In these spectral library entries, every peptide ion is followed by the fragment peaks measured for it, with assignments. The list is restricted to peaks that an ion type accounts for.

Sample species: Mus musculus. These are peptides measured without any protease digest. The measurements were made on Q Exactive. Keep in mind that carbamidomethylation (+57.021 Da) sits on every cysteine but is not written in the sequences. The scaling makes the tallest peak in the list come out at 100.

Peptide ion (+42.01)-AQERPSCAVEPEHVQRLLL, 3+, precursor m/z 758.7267
[101.071,1%] (Q immonium)
[102.055,3%] (E immonium)
[110.072,3%] (H immonium)
[242.113,1%] (b2)
[527.257,2%] (b4)
[642.435,3%] (y5)
[741.494,4%] (y6)
[752.722,1%] (prec-H2O(3+))
[753.055,2%] (prec-NH3(3+))
[853.364,2%] (b7-H2O)
[871.378,2%] (b7)
[878.557,9%] (y7)
[942.406,6%] (b8)
[1015.486,1%] (b17(2+))
[1041.477,5%] (b9)
[1104.649,22%] (y9)
[1170.517,8%] (b10)
[1233.693,2%] (y10)
[1533.658,2%] (b13)
[2029.987,4%] (b17)
[2143.062,13%] (b18)
[2274.163,100%] (prec)
How sure: secure, 99%

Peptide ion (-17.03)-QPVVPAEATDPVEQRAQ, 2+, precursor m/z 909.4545
[102.055,5%] (E immonium)
[129.066,3%] (y1-H2O)
[141.102,4%] (internal PA-CO)
[169.097,12%] (internal PA)
[280.165,18%] (a3)
[298.139,28%] (internal PAE)
[369.176,15%] (internal PAEA)
[374.211,5%] (y3)
[379.233,26%] (a4)
[407.226,16%] (b4)
[487.243,4%] (b5-NH3)
[502.273,19%] (y4)
[585.249,24%] (internal PAEATD)
[631.312,7%] (y5)
[827.437,83%] (y7)
[942.458,6%] (y8)
[1043.515,11%] (y9)
[1114.543,16%] (y10)
[1243.573,15%] (y11)
[1411.680,100%] (y13)
How sure: secure, 99%

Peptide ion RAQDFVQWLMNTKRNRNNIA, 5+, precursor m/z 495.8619
[101.071,5%] (Q immonium)
[104.053,2%] (M immonium)
[120.081,46%] (F immonium)
[159.091,9%] (W immonium)
[228.145,3%] (b2)
[309.654,2%] (b5(2+))
[356.203,6%] (b3)
[399.246,2%] (internal KRN)
[454.205,2%] (b4-NH3)
[471.231,64%] (b4)
[543.807,2%] (y9(2+))
[544.290,5%] (y13(3+))
[590.301,3%] (a5)
[618.298,49%] (b5)
[657.835,2%] (y11-NH3(2+))
[689.367,2%] (a6)
[717.366,6%] (b6)
[845.418,2%] (b7)
[871.446,3%] (y14-NH3(2+))
[1200.652,26%] (y10)
[1331.692,70%] (y11)
[1444.775,79%] (y12)
[1613.832,8%] (y13-NH3)
[1630.853,37%] (y13)
[1740.897,100%] (y14-H2O)
How sure: secure, 99%

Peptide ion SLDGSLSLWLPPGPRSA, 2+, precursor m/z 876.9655
[159.093,1%] (W immonium)
[173.128,5%] (a2)
[201.122,4%] (b2)
[355.157,1%] (b4-H2O)
[442.191,4%] (b5-H2O)
[555.274,1%] (b6-H2O)
[573.283,1%] (b6)
[584.311,5%] (y6)
[642.302,2%] (b7-H2O)
[664.338,5%] (y7-NH3)
[681.368,100%] (y7)
[755.392,2%] (b8-H2O)
[794.454,12%] (y8)
[980.529,24%] (y9)
[1072.568,3%] (b10)
[1093.602,9%] (y10)
[1180.637,15%] (y11)
[1293.706,6%] (y12)
How sure: secure, 99%